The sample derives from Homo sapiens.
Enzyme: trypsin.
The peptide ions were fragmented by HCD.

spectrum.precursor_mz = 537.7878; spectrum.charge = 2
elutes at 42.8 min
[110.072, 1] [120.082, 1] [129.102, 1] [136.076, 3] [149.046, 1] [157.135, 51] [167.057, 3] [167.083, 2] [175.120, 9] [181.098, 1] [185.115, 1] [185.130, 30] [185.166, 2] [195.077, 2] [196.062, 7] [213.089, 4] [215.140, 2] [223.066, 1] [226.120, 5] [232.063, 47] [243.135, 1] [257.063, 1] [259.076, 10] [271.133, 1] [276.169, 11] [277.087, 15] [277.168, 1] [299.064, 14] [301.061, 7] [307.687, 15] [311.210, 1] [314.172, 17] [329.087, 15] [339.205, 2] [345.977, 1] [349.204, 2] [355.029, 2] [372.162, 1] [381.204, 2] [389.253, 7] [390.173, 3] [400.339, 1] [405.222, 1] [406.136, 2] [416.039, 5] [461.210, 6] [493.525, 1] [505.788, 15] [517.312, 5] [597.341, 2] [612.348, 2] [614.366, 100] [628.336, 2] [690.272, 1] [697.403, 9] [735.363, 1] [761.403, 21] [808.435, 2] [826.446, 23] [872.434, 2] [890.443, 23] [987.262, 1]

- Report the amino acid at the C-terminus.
  Residue: arginine (R).

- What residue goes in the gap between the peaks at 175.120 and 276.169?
  That is a gap of 101.049, so it matches threonine (T) (residue mass 101.048).

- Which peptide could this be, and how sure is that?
  ALEM(+15.99)PQITR (0.99)

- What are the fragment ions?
  a2 = 157.14, y1 = 175.12, b2 = 185.13, internal IT = 215.14, internal PQ = 226.12, internal LE = 243.14, internal EM(+15.99)-H2O = 259.08, y2 = 276.17, internal EM(+15.99) = 277.09, y5 2+ = 307.69, b3 = 314.17, internal PQI = 339.21, y6-CH4SO 2+ = 349.20, internal LEM(+15.99)-H2O = 372.16, y6 2+ = 381.20, y3 = 389.25, internal LEM(+15.99) = 390.17, b4 = 461.21, prec-CH4SO 2+ = 505.79, y4 = 517.31, y5-NH3 = 597.34, y5 = 614.37, y6-CH4SO = 697.40, y6 = 761.40, y7-CH4SO = 826.45, y7-H2O = 872.43, y7 = 890.44

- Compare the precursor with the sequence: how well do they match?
  Using the theoretical m/z of 537.7842, one obtains an error of +6.6 ppm.

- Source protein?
  Breast cancer anti-estrogen resistance protein 3 (BCAR3, O75815), residues 653 to 661.

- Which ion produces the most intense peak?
  The peak at m/z 614.366 belongs to y5, i.e. the last 5 residues (PQITR), charge 1+.